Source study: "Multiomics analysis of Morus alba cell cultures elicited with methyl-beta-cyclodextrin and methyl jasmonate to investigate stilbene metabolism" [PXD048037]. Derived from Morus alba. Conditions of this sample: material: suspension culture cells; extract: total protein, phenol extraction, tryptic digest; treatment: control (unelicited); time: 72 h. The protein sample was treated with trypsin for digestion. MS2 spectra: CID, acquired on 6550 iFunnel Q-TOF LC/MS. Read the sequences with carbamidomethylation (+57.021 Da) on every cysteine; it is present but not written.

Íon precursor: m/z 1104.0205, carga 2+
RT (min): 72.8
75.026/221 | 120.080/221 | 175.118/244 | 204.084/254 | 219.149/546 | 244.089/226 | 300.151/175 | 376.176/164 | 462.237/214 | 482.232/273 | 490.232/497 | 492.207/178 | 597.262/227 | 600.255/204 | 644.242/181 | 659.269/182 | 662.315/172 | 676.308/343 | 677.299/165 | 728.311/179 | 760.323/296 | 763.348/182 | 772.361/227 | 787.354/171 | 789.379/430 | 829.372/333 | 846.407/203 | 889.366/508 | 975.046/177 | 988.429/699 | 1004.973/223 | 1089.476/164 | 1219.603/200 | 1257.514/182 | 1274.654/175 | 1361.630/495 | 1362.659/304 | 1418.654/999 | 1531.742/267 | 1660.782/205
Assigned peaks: y1 (175.118), y4 (482.232), y5 (597.262), y6 (760.323), y7 (889.366), y8 (988.429), y11 (1361.630), y12 (1418.654), y13 (1531.742), y14 (1660.782), b4 (490.232), b7 (789.379), b8 (846.407), b11 (1219.603), b6-17 (659.269), b7-17 (772.361), b8-17 (829.372), b10-17 (1089.476), a2 (219.149), imm. F (120.080)
Proposed peptides:
#1 FVNEGELGPYIVEYDGSYR (0.99)
Chemical formula: C101H143N23O33 | Calculated monoisotopic mass: 2206.0219 Da | Precursor error: +2.1 ppm | Share of listed intensity explained: 64% | Backbone bonds with an ion: 11 of 18 | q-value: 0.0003 | Residues the ladder does not order: F1-E4, P9-I11, G16-Y18